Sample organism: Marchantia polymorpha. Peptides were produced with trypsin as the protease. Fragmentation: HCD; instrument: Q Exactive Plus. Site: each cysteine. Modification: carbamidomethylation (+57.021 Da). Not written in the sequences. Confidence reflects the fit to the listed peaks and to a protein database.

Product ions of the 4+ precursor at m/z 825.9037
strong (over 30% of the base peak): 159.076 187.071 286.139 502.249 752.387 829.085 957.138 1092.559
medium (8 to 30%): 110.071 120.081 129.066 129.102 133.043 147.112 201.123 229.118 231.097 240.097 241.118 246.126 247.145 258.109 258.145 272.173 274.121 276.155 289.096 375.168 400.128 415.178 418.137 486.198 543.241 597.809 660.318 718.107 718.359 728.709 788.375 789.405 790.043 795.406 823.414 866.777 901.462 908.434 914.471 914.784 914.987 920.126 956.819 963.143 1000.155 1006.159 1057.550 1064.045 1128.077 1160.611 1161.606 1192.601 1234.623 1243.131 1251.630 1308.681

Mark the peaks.
147.112 is y1; 276.155 is y2; 502.249 is y4; 660.318 is y6; 788.375 is y7; 901.462 is y8; 1057.550 is y10; 597.809 is y11²⁺; 1251.630 is y12; 1064.045 is y20²⁺; 1092.559 is y21²⁺; 728.709 is y21³⁺; 1128.077 is y22²⁺; 752.387 is y22³⁺; 1192.601 is y23²⁺; 795.406 is y23³⁺; 1243.131 is y24²⁺; 829.085 is y24³⁺; 866.777 is y25³⁺; 920.126 is y26³⁺; 187.071 is b2; 286.139 is b3; 415.178 is b4; 543.241 is b5; 129.102 is y1-H2O; 159.076 is a2; 258.145 is a3; 129.066 is int(AG); 201.123 is int(VE-CO); 229.118 is int(VE); 231.097 is int(TE); 240.097 is int(EQ-H2O); 246.126 is int(CL-CO); 258.109 is int(EQ); 274.121 is int(CL); 289.096 is int(QC); 375.168 is int(CLT); 400.128 is int(EQC-H2O); 418.137 is int(EQC); 110.071 is imm H; 133.043 is imm C(cam)

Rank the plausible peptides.
DAVEQCLTEAGGNQHILNVGHGVIQGTPEEK
Assignment confidence: 0.99